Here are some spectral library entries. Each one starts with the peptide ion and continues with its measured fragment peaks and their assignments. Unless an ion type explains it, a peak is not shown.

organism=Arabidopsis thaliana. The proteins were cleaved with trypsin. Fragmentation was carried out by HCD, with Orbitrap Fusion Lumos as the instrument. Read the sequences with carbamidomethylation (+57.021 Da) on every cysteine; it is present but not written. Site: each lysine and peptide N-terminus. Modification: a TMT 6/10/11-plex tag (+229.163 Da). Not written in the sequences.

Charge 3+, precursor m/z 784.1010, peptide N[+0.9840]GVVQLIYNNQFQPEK
120.081 5 imm. F
136.076 10 imm. Y
199.181 1 LI-CO internal
227.175 1 LI internal
228.134 2 VQ internal
229.093 3 NN internal
230.170 9 tag ion
243.109 5 NQ internal
244.158 1 y2-H2O++
248.140 1 QF-CO internal
276.135 4 QF internal
278.114 5 YN internal
301.689 9 y3++
345.198 3 b1
356.714 5 y4-H2O++
357.152 3 NNQ internal
376.276 22 y1
390.177 1 NQF internal
392.157 4 YNN internal
402.220 2 b2
473.293 5 a3
487.310 2 y2-H2O
494.277 1 y6-H2O++
501.288 19 b3
505.319 8 y2
520.216 3 YNNQ internal
572.362 1 a4
584.362 2 y3-H2O
600.357 21 b4
602.372 100 y3
700.421 4 a5
712.419 6 y4-H2O
713.406 12 y4-NH3
728.415 56 b5
813.505 6 a6
824.475 1 b6-NH3
841.499 60 b6
877.500 16 y5
926.588 4 a7
954.584 39 b7
988.535 3 y6-NH3
1005.558 2 y6
1089.651 1 a8
1117.647 9 b8
1216.614 1 y8-NH3
1231.691 5 b9
1233.648 2 y8
1345.733 2 b10
1396.706 2 y9
1473.785 1 b11
Assignment confidence: almost certain

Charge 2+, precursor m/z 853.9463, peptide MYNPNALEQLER
136.076 8 imm. Y
158.093 6 y1-NH3
175.119 51 y1
212.103 7 NP internal
230.170 100 tag ion
243.134 6 LE internal
283.140 6 PNA internal
287.136 5 y2-NH3
304.162 4 y2
333.216 26 a1
361.211 58 b1
371.192 4 LEQ internal
396.224 4 PNAL internal
400.221 4 y3-NH3
417.246 6 y3
496.280 15 a2
524.275 32 b2
545.305 22 y4
610.323 14 a3
638.317 62 b3
674.350 7 y5
735.372 7 b4
787.427 6 y6
844.937 14 precursor-H2O++
845.429 31 precursor-NH3++
849.412 15 b5
858.466 10 y7
892.452 7 a6
920.449 30 b6
955.489 6 y8-NH3
972.511 8 y8
1005.540 4 a7
1033.533 18 b7
1052.537 8 y9-NH3
1069.563 81 y9
1162.573 23 b8
1166.575 5 y10-NH3
1183.605 38 y10
1290.631 12 b9
1346.667 54 y11
Assignment confidence: highly likely

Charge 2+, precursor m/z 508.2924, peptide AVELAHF
110.071 100 imm. H
120.081 3 imm. F
181.108 2 AH-CO internal
209.104 6 AH internal
230.170 23 tag ion
273.212 3 a1
285.135 9 y2-H2O
301.208 9 b1
303.146 33 y2
322.189 1 LAH internal
372.282 3 a2
374.183 4 y3
400.276 12 b2
425.754 6 b6++
487.268 1 y4
499.286 1 precursor-H2O++
501.324 4 a3
529.319 58 b3
614.408 9 a4
642.403 75 b4
685.446 10 a5
713.440 94 b5
Assignment confidence: almost certain